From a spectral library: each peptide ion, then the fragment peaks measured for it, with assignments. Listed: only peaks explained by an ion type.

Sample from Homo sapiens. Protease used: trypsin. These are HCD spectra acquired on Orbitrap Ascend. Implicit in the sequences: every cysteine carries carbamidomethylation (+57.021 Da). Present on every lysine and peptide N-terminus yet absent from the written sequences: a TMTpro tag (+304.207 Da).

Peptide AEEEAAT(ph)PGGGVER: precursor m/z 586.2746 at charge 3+
155.081 137 int PG
175.119 203 y1
241.081 75 int EE-H2O
259.092 65 int EE
304.161 43 y2
336.176 604 y7²⁺
376.251 155 b1
377.695 320 y8-H3PO4²⁺
413.214 298 y9-H3PO4²⁺
460.252 55 y4
505.294 293 b2
517.272 260 y5
553.615 437 p-H3PO4³⁺
574.294 696 y6
606.341 45 a3
634.336 581 b3
671.346 999 y7
735.384 111 a4
745.370 39 b4-H2O
754.383 373 y8-H3PO4
763.379 967 b4
806.419 63 a5
816.405 47 b5-H2O
825.420 319 y9-H3PO4
834.415 527 b5
896.456 131 y10-H3PO4
905.452 167 b6
988.490 318 b7-H3PO4
1025.497 47 y11-H3PO4
Probability: 99%

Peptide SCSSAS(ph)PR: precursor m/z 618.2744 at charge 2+
175.119 52 y1
255.145 15 y2-NH3
272.171 223 y2
569.285 999 p-H3PO4²⁺
639.309 13 b3
726.341 21 b4
797.379 15 b5
866.399 164 b6-H3PO4
Probability: 99%

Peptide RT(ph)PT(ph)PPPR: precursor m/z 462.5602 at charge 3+
175.119 104 y1
231.161 99 b1²⁺
255.145 31 y2-NH3
272.170 60 y2
272.680 622 b2-H3PO4²⁺
321.206 30 b3-H3PO4²⁺
321.668 480 b2²⁺
352.197 72 y3-NH3
369.224 112 y3
411.713 486 b4-H3PO4²⁺
429.901 281 p-H3PO4³⁺
449.250 54 y4-NH3
466.276 999 y4
544.352 94 b2-H3PO4
549.313 30 y5-H3PO4
646.366 390 y6-H3PO4
744.343 30 y6
Probability: 99%

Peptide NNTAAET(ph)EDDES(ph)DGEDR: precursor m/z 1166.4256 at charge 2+
175.119 492 y1
290.145 241 y2
419.257 149 b1
476.209 999 y4
533.299 150 b2
591.236 151 y5
634.348 238 b3
660.258 94 y6-H3PO4
705.384 292 b4
776.420 241 b5
789.299 573 y7-H3PO4
904.325 530 y8-H3PO4
905.462 223 b6
988.500 284 b7-H3PO4
1019.352 209 y9-H3PO4
1117.437 982 p-H3PO4²⁺
1117.541 115 b8-H3PO4
1148.395 179 y10-H3PO4
1232.570 114 b9-H3PO4
1347.598 280 b10-H3PO4
1758.668 94 b13-H3PO4
Probability: 99%

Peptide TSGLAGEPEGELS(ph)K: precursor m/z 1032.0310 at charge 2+
305.214 236 tag ion
406.262 266 b1
451.320 250 y1
493.294 152 b2
520.342 212 y2-H3PO4
550.317 206 b3
633.426 267 y3-H3PO4
635.405 159 a4
663.400 393 b4
734.436 468 b5
791.458 204 b6
819.489 262 y5-H3PO4
892.506 124 a7
920.500 999 b7
1045.584 820 y7-H3PO4
1046.587 997 y7-H3PO4+i
1146.599 145 b9
1231.650 183 y9-H3PO4
1302.688 118 y10-H3PO4
1332.659 114 b11
Probability: 99%

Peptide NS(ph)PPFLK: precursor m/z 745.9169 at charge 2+
305.213 77 tag ion
419.257 103 b1
451.319 271 y1
488.278 827 b2-H3PO4
564.403 85 y2
696.928 907 p-H3PO4²⁺
711.472 63 y3
736.911 38 p-H2O²⁺
808.524 151 y4
829.452 42 b5-H3PO4
905.576 999 y5
942.534 55 b6-H3PO4
974.599 67 y6-H3PO4
Probability: 99%